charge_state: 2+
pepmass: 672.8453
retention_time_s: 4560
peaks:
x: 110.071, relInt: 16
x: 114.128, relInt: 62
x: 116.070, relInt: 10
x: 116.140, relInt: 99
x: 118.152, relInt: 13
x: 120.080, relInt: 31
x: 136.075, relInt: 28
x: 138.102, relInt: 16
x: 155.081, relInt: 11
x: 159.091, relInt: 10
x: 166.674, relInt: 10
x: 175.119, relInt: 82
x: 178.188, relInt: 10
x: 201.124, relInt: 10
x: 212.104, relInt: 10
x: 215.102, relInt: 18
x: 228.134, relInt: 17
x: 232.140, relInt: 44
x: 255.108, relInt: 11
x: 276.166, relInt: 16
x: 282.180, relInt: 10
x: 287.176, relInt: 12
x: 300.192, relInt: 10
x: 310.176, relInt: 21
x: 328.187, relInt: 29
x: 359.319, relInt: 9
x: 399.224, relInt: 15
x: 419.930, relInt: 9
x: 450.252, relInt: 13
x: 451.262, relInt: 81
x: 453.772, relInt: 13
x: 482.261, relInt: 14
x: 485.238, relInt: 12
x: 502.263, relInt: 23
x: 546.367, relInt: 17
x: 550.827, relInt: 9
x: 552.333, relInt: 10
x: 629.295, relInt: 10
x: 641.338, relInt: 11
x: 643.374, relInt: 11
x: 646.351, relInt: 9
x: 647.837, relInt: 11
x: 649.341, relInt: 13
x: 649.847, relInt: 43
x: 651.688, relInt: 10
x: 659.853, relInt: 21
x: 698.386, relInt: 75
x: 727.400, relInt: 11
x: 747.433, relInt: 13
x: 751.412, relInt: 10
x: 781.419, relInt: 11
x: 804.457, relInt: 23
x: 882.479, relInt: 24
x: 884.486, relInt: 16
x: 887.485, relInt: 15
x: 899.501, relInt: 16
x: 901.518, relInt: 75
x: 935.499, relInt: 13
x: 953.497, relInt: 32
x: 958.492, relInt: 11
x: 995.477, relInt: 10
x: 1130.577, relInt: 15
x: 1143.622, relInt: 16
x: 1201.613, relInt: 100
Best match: [Acetyl]-ATIATM[Oxidation]PVPETR
Assignment confidence: 0.99
Precursor mass error: +0.4 ppm
Backbone bonds with an ion: 7 of 11
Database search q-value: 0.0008
Precursor neutral mass: 1343.676 Da
Order taken from the database: A1-T2, T5-M6, P7-V8, P9-E10
Labelled peaks: y1 (175.119); y2 (276.166); y4 (502.263); y6 (698.386); y10 (1130.577); b2 (215.102); b3 (328.187); b4 (399.224); y4-NH3 (485.238); y7-CH4SO (781.419); b3-H2O (310.176); b5-H2O (482.261); b6-H2O (629.295); a3 (300.192)

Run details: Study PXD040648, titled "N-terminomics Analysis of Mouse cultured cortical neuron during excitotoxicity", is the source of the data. The sample material stems from Mus musculus. Experimental condition: strain: C57BL/6; material: primary cortical neurons (embryonic, 7 days in vitro); medium: neurobasal medium with B27; extract: N-terminal peptide enrichment (TAILS); fraction: fraction 2. The protein sample was treated with trypsin for digestion. Instrument = LTQ Orbitrap; fragmentation = HCD.